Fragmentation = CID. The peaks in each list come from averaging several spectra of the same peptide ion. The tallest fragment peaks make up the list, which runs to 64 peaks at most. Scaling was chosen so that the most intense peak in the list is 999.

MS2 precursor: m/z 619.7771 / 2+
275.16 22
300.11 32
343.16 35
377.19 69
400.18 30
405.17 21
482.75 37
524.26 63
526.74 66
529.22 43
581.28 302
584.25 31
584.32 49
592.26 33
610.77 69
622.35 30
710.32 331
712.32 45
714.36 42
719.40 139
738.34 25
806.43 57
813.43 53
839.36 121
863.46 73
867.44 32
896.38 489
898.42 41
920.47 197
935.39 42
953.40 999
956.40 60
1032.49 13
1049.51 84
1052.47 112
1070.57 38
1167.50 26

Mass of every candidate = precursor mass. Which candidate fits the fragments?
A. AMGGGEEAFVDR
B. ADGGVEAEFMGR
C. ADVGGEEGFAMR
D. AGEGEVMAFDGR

Candidate C, ADVGGEEGFAMR.

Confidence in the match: secure, 99%
Fragment assignments: 953.40: y9, 896.38: y8, 710.32: y6, 581.28: y5, 839.36: y7, 1052.47: y10, 610.77: p-H2O 2+, 377.19: y3, 526.74: y10 2+, 524.26: y4, 529.22: b6, 935.39: y9-H2O, 343.16: b4, 584.25: y11 2+, 400.18: b5, 1167.50: y11, 405.17: int(EGFA)